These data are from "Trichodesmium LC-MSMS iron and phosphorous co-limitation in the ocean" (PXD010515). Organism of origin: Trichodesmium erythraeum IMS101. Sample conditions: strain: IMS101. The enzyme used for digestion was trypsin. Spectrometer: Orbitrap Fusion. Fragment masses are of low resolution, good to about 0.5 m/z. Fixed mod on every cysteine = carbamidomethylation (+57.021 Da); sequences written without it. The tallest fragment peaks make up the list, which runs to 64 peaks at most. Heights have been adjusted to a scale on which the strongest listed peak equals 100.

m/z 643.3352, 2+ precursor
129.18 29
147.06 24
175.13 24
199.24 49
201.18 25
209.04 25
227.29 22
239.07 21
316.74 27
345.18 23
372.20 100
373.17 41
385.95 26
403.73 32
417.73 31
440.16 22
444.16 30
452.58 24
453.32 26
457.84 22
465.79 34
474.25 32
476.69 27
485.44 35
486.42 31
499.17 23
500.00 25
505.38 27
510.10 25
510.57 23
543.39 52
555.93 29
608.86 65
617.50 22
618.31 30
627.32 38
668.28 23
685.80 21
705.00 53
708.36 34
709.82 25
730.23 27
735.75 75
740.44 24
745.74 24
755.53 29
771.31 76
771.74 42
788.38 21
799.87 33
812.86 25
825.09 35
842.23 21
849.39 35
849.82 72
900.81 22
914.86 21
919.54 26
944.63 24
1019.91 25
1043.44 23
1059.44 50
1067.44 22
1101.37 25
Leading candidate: IIDNDETLPQK
How sure: very likely, 90%
Lower-ranked matches: none
PTMs: none
Chemical formula: C55H92N14O21
Explained intensity: 16%
Backbone bonds with an ion: 5 of 10
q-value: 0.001
Measured neutral mass: 1284.656 Da
Peak assignments: y1+ 147.06, a2+ 199.24, b2-H2O+ 209.04, b2+ 227.29, y3+ 372.20, y4+ 485.44, y8+ 944.63, y9+ 1059.44